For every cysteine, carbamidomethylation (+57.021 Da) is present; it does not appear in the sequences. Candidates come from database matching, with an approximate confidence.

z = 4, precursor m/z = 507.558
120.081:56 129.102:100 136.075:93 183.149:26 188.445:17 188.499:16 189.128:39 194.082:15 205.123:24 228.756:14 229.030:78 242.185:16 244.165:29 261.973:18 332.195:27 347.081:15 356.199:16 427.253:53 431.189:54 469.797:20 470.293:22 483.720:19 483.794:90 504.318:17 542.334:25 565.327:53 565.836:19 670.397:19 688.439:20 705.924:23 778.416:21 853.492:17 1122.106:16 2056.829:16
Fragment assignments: 136.075 Y immonium, 483.794 b_8++, 120.081 F immonium, 427.253 b_7++, 565.327 b_9++, 244.165 y_2, 332.195 internal-AIF, 542.334 internal-PIAIF, 688.439 y_6, 670.397 b_11++, 504.318 y_4, 853.492 b_7, 242.185 internal-IK
Sequences that fit:
1. KRLQQAQLYPIAIFIKP | 90%
Chemical formula: C97H159N25O22
Monoisotopic mass: 2026.2092 Da
Bond coverage: 6 of 16
Measured neutral mass: 2026.203 Da
Order taken from the database: K1-Q7, P10-I11, A12-I13, F14-I15, K16-P17

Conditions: The material is from Homo sapiens. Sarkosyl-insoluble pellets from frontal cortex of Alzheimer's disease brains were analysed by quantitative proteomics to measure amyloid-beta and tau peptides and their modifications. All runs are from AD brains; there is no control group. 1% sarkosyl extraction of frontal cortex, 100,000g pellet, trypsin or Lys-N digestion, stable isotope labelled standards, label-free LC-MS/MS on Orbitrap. Sample details: material: frontal cortex; clinical group: Alzheimer's disease. The peptides come from proteins digested with Lys-N. Run on Orbitrap Eclipse, fragmented with HCD.